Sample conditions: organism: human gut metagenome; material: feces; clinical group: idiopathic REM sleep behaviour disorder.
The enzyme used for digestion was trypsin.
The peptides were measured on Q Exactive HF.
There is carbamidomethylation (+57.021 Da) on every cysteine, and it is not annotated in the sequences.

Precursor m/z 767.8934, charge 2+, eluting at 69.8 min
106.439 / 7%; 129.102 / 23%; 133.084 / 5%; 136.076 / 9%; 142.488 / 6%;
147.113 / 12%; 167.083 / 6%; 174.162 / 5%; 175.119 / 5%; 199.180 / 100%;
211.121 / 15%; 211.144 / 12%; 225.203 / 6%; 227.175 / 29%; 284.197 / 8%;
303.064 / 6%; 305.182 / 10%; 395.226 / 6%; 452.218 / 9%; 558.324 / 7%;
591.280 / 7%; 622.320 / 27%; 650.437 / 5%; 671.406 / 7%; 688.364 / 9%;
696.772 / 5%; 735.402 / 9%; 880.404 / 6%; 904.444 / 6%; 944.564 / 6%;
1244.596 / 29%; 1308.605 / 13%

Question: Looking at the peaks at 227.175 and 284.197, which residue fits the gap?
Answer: The spacing comes out at 57.022. That corresponds to glycine (G), residue mass 57.021.

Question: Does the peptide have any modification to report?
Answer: Yes, list oxidation on M12.

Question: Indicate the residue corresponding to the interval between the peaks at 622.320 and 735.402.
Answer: Taking the difference yields 113.082, in agreement with leucine or isoleucine (L/I), residue mass 113.084.

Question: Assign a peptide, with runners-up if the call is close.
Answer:
1. LIGSDGEQLGIM[+15.9949]SAK [very strong, 99%]

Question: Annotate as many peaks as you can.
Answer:
147.11	y(1)
305.18	y(3)
452.22	y(4)
622.32	y(6)
735.40	y(7)
1308.61	y(13)
227.18	b(2)
284.20	b(3)
129.10	y(1)-H2O
558.32	y(6)-CH4SO
671.41	y(7)-CH4SO
199.18	a(2)

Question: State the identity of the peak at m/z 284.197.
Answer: m/z 284.197, ion b(3), the first 3 residues (LIG), charge 1+.

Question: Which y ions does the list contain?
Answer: y1, y3, y4, y6, y7 and y13.

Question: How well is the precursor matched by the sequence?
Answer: m/z calculated: 767.8927. Resulting error: +0.9 ppm.

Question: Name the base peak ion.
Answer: You are looking at a(2) at m/z 199.180, which corresponds to the first 2 residues (LI), charge 1+, minus CO.